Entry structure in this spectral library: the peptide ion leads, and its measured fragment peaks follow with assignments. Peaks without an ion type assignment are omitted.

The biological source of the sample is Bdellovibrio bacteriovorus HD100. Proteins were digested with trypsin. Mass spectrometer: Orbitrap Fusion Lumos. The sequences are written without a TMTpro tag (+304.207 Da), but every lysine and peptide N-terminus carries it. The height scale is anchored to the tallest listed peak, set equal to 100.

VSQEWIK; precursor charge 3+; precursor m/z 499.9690
<peaks>
(159.091) 56 <imm(W)>
(305.214) 11 <cleaved tag>
(367.231) 4 <y3-NH3 2+>
(376.287) 7 <a1>
(404.282) 31 <b1>
(451.319) 100 <y1>
(473.303) 8 <b2-H2O>
(491.314) 17 <b2>
(564.404) 56 <y2>
(601.362) 4 <b3-H2O>
(619.372) 31 <b3>
(720.420) 10 <a4>
(748.415) 73 <b4>
(750.484) 8 <y3>
(906.500) 6 <a5>
(934.493) 7 <b5>
</peaks>
Certainty: 99%

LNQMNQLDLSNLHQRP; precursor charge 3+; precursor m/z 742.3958
<peaks>
(243.109) 11 <NQ internal>
(272.171) 9 <y2>
(305.214) 9 <cleaved tag>
(400.230) 21 <y3>
(418.298) 34 <b1>
(426.226) 7 <y7 2+>
(482.768) 7 <y8 2+>
(532.341) 46 <b2>
(537.287) 28 <y4>
(632.404) 11 <a3>
(650.373) 12 <y5>
(660.399) 100 <b3>
(763.443) 8 <a4>
(764.411) 17 <y6>
(791.440) 43 <b4>
(851.445) 43 <y7>
(905.482) 27 <b5>
(964.531) 35 <y8>
(1033.534) 13 <b6>
(1062.528) 9 <y9-NH3>
(1079.557) 63 <y9>
(1192.641) 33 <y10>
(1261.645) 9 <b8>
(1303.672) 7 <y11-NH3>
(1320.696) 9 <y11>
(1434.739) 11 <y12>
</peaks>
Certainty: 99%